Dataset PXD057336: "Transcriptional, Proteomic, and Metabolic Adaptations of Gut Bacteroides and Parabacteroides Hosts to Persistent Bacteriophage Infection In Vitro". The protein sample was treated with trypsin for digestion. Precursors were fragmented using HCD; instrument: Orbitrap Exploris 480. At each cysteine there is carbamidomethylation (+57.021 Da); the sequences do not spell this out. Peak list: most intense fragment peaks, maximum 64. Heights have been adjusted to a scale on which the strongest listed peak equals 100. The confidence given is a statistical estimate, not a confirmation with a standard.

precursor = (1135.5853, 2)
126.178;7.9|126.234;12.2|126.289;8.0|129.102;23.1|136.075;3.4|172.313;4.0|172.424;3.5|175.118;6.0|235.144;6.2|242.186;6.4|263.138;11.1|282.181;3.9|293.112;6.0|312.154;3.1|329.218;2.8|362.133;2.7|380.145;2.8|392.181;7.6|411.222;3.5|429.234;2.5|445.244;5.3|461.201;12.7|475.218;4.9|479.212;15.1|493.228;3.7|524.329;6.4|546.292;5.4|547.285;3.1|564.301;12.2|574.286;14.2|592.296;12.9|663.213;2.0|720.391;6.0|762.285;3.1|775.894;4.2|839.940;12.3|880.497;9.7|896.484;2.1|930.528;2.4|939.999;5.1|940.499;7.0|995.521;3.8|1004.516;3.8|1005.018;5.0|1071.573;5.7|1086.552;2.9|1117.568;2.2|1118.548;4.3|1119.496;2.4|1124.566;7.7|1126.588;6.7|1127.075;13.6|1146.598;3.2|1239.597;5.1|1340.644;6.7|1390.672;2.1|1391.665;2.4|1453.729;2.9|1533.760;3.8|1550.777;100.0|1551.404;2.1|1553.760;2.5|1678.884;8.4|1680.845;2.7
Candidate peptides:
#1 VYESLKPLTDEDLNEHIVR (0.99)
PTMs: none; Chemical formula: C100H160N26O34; Calculated monoisotopic mass: 2269.1590 Da; Mass error: -1.3 ppm; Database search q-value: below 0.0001; Taxon: Bacteroides intestinalis; Precursor neutral mass: 2269.156 Da
What each peak is:
mz,ion
136.075,imm. Y
175.118,y1
235.144,a2
242.186,int. LK
263.138,b2
293.112,int. YE
329.218,int. SLK
362.133,int. YES-18
380.145,int. YES
392.181,b3
461.201,b4-18
479.212,b4
493.228,int. YESL
524.329,y4
564.301,a5
574.286,b5-18
592.296,b5
720.391,b6
775.894,y13(2+)
839.940,y14(2+)
880.497,y7
896.484,y15(2+)
930.528,b8
939.999,y16(2+)
940.499,y16(2+) iso1
995.521,y8
1004.516,y17(2+)
1005.018,y17(2+) iso1
1124.566,y9
1126.588,parent-18(2+)
1127.075,parent-17(2+)
1146.598,b10
1239.597,y10
1340.644,y11
1390.672,b12
1391.665,b12 iso1
1453.729,y12
1533.760,y13-17
1550.777,y13
1678.884,y14